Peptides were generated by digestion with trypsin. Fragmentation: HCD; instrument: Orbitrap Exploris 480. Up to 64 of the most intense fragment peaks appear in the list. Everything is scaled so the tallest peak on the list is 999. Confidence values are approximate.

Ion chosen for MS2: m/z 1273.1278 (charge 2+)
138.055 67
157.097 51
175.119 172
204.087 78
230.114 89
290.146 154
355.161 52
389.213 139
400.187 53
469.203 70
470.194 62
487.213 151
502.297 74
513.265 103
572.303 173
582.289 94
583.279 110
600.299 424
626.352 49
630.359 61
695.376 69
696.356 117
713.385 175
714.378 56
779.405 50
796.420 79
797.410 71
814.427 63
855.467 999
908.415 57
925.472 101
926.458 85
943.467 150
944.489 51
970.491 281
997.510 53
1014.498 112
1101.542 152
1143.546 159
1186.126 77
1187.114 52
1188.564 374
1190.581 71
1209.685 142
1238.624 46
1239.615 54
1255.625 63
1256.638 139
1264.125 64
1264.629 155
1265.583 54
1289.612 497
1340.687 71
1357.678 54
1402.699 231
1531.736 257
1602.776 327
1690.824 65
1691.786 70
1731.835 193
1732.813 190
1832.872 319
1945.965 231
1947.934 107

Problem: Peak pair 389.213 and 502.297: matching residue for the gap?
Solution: The match is leucine or isoleucine (L/I): gap 113.084, residue mass 113.084.

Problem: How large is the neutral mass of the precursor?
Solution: 2544.241 Da, found by subtracting 1.00728 from the m/z and multiplying the difference by 2.

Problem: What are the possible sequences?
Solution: SPSTNILTEAELTSMDPQQLVDR
Certainty: 99%

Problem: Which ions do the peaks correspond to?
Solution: 175.119 y1; 290.146 y2; 389.213 y3; 502.297 y4; 630.359 y5; 855.467 y7; 970.491 y8; 1101.542 y9; 1188.564 y10; 1289.612 y11; 1402.699 y12; 1531.736 y13; 1602.776 y14; 1731.835 y15; 1832.872 y16; 1945.965 y17; 487.213 b5; 600.299 b6; 713.385 b7; 814.427 b8; 943.467 b9; 1014.498 b10; 1143.546 b11; 1256.638 b12; 1357.678 b13; 908.415 y16-NH3++; 355.161 b4-H2O; 469.203 b5-H2O; 470.194 b5-NH3; 582.289 b6-H2O; 583.279 b6-NH3; 695.376 b7-H2O; 696.356 b7-NH3; 796.420 b8-H2O; 797.410 b8-NH3; 925.472 b9-H2O; 926.458 b9-NH3; 1238.624 b12-H2O; 1239.615 b12-NH3; 157.097 a2; 572.303 a6; 1264.125 p-H2O++; 1264.629 p-NH3++; 513.265 int PSTNI; 626.352 int PSTNIL

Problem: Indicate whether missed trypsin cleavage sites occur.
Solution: No.

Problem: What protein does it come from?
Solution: Insulinase family protein (DWZ95_09755, A0A415N9V2, Bacteroides intestinalis), residues 689 to 711; it is shared, with other genes numbering 3.

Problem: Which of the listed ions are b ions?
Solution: b5, b6, b7, b8, b9, b10, b11, b12 and b13.